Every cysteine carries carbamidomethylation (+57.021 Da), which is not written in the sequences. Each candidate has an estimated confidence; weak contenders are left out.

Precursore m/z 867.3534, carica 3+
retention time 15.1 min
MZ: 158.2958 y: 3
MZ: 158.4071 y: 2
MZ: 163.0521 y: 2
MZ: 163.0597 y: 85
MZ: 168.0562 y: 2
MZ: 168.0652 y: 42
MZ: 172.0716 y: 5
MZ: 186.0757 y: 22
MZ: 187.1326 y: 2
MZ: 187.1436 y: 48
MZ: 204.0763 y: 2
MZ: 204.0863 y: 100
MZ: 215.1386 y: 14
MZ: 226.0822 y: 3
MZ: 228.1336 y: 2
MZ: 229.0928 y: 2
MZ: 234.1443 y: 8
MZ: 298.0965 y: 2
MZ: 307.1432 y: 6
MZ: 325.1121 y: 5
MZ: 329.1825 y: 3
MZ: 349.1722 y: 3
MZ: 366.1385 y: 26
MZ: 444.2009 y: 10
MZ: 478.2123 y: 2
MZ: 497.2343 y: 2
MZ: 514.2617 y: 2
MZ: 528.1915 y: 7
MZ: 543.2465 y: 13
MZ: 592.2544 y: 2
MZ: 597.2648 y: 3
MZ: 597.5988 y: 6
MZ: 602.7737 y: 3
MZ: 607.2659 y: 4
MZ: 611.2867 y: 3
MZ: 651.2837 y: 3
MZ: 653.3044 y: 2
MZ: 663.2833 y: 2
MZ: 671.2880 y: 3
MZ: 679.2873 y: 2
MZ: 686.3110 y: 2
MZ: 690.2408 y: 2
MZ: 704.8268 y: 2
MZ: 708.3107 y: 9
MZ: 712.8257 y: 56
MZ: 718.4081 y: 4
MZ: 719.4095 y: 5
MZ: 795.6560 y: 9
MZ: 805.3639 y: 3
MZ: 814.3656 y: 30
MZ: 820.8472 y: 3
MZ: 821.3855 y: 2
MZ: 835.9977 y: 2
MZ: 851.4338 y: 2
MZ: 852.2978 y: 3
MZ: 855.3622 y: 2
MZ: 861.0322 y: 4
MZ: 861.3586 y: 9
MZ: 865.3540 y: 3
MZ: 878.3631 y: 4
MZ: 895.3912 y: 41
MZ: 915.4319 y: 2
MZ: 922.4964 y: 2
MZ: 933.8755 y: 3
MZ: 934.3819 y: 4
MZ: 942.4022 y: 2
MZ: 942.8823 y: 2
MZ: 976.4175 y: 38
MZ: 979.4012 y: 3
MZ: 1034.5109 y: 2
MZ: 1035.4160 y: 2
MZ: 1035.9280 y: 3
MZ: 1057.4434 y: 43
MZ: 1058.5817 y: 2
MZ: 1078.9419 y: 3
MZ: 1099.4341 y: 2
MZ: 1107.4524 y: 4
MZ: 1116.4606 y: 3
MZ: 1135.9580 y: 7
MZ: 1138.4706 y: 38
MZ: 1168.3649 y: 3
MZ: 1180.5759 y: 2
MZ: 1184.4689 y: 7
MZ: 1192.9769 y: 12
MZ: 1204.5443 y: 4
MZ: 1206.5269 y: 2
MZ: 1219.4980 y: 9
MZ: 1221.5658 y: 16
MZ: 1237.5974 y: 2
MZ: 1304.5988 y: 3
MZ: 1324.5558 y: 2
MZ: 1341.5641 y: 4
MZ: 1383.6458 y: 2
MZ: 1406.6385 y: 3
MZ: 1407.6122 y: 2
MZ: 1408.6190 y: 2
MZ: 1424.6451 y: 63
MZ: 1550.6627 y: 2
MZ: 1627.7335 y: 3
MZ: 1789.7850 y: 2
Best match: ASQN[+1378.4757]ITYHCK (prob. 0.90)
Modifications: an N-glycan of composition HexNAc2Hex6 on N4
Monoisotopic mass: 2599.0365 Da
Precursor mass error: +0.7 ppm
Bonds covered: 4 of 9
Residues whose order the peaks leave open: A1-I5, C9-K10
Peak assignments:
ion	m/z
HexNAc-2H2O oxonium	168.0652
HexNAc-H2O oxonium	186.0757
int. IT-CO	187.1436
HexNAc oxonium	204.0863
int. IT	215.1386
int. NI	228.1336
int. HC	298.0965
y2	307.1432
int. NIT	329.1825
HexHexNAc oxonium	366.1385
y3	444.2009
b5-NH3	497.2343
b5	514.2617
Hex2HexNAc oxonium	528.1915
Y2^3	543.2465
Y3^3	597.2648
Y3^3 13C	597.5988
y4	607.2659
Y0^2	611.2867
Y4^3	651.2837
y5	708.3107
Y1^2	712.8257
Y2^2	814.3656
Y3^2	895.3912
b8	915.4319
Y4^2	976.4175
b9-H2O	1057.4434
Y0	1221.5658
Y1	1424.6451
Y2	1627.7335
Y3	1789.7850

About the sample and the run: Proteolysis: trypsin. Fragmented using HCD.